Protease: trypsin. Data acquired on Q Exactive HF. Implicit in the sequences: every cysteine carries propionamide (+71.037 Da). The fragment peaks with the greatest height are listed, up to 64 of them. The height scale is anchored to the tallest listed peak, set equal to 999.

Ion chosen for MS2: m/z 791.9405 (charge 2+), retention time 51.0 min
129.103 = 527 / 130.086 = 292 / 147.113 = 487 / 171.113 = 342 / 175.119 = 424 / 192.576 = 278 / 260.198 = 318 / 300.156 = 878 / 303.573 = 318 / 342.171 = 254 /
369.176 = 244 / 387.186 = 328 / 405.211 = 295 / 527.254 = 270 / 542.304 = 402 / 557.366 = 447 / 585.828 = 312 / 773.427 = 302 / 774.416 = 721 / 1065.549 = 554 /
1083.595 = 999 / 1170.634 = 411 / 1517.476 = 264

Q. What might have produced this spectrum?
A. IGELSPDDKAPSILK
Match probability: 0.99
Alternatives: none

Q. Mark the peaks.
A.
129.103,y1-18
130.086,y1-17
147.113,y1
171.113,b2
260.198,y2
300.156,b3
387.186,GELS internal
542.304,y10^2+
557.366,y5
585.828,y11^2+
1083.595,y10
1170.634,y11

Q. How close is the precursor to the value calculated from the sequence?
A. The error is +3.2 ppm, given a calculated m/z of 791.9380.

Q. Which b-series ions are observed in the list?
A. b2 and b3.

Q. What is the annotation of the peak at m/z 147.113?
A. m/z 147.113 = y1; the last residue (K), charge 1+.

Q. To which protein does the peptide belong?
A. Sulfite oxidase, mitochondrial (SUOX, Q3MHX0), residues 159 to 173.